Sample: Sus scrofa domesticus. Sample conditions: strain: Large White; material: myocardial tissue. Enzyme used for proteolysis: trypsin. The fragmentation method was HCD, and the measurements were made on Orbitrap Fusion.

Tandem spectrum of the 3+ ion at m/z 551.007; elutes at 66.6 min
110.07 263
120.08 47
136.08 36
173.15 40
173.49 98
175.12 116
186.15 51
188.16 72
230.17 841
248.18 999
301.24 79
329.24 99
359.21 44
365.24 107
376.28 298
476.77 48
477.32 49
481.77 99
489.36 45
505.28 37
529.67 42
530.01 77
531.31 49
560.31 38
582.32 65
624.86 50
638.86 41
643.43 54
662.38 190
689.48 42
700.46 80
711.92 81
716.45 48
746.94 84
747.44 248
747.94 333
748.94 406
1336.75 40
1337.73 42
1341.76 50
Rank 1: [TMT6plex]-EMK[TMT6plex]DVITK[TMT6plex]
Confidence: 90%
Chemical formula: C65[13C]12H134N13[15N]3O20S
Monoisotopic mass: 1649.9995 Da
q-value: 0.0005
Fragment ions:
110.07 263 unknown
120.08 47 unknown
136.08 36 unknown
173.15 40 unknown
173.49 98 unknown
175.12 116 unknown
186.15 51 unknown
188.16 72 unknown
230.17 841 intact tag
248.18 999 unknown
301.24 79 unknown
329.24 99 unknown
359.21 44 b1+
365.24 107 unknown
376.28 298 y1+
476.77 48 unknown
477.32 49 y2+
481.77 99 b4++
489.36 45 unknown
505.28 37 unknown
529.67 42 unknown
530.01 77 unknown
531.31 49 b5++
560.31 38 unknown
582.32 65 unknown
624.86 50 unknown
638.86 41 unknown
643.43 54 unknown
662.38 190 unknown
689.48 42 y4+
700.46 80 unknown
711.92 81 unknown
716.45 48 unknown
746.94 84 unknown
747.44 248 unknown
747.94 333 unknown
748.94 406 unknown
1336.75 40 unknown
1337.73 42 unknown
1341.76 50 unknown